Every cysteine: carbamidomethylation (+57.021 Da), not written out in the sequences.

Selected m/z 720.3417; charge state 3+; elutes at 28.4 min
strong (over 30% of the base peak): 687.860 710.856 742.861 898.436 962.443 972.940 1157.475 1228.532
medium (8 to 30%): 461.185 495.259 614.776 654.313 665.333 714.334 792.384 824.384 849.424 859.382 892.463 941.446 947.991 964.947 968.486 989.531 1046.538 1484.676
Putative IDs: {"TLSCNVLGSAGHPM[Oxidation]HGTEFK": "60%", "none of these": "40%"}
Peak assignments: {"461.185": "internal SCNV", "710.856": "y14-CH4SO^2", "714.334": "precursor-H2O^3", "742.861": "y14^2", "792.384": "y15^2", "962.443": "y8", "972.940": "y18^2", "1484.676": "y14"}

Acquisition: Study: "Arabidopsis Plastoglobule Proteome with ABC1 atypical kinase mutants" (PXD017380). Sample origin: Arabidopsis thaliana. Sample details: strain: Col-0; time: 2.5 weeks growth; medium: soil, 16 hour photoperiod. The digest was prepared with trypsin. The experiment used Q Exactive as its mass spectrometer.